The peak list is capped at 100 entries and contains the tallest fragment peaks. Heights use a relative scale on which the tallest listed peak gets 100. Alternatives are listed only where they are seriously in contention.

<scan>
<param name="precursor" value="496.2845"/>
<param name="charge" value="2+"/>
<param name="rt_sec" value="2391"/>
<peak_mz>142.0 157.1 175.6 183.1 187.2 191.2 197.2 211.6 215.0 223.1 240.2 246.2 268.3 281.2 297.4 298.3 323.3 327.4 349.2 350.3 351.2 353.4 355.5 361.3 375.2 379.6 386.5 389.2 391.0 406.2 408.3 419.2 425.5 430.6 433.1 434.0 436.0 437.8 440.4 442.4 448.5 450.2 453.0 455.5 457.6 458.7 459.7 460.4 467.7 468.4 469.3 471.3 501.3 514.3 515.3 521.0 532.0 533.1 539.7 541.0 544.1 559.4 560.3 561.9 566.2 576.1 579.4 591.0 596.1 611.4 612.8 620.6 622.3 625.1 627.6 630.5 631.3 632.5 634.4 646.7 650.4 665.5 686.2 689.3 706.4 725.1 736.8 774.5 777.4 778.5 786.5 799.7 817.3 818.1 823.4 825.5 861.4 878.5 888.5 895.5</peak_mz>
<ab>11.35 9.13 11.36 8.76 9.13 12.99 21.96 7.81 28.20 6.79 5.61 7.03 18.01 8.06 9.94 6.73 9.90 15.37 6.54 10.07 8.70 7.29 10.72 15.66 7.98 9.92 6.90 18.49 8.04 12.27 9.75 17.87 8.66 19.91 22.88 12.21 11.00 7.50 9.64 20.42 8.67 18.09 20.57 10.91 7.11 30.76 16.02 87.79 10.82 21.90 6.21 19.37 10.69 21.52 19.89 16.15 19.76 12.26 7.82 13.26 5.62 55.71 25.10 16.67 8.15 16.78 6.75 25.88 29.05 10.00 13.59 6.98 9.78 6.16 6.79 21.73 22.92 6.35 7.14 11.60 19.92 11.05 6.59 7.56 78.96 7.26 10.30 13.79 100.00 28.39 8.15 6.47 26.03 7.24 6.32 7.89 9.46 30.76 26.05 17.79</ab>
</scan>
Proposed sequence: ITAFVVE(cam)R
Probability: 90%
Close rivals: none
Monoisotopic mass: 990.5498 Da; Observed mass: 990.554 Da; Residues whose order the peaks leave open: none
Fragment matches:
- y2, 361.3
- y3, 460.4
- y4, 559.4
- y5, 706.4
- y6, 777.4
- y7, 878.5
- b2, 215.0
- b4, 433.1
- b6, 631.3
- b7, 817.3
- y1-H2O, 157.1
- y5-NH3, 689.3
- b2-H2O, 197.2
- b5-H2O, 514.3
- a2, 187.2
- y4 13C, 560.3
- y6 13C, 778.5
- b7 13C, 818.1

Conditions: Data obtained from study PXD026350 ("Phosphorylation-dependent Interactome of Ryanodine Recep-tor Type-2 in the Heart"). The biological source of the sample is Mus musculus. Recorded for this sample: material: heart ventricle lysate. Proteins were subjected to digestion with trypsin. The spectra come from LTQ Orbitrap Discovery, and fragmentation was by CID. Low-resolution MS/MS; allow 0.5 m/z on fragment masses.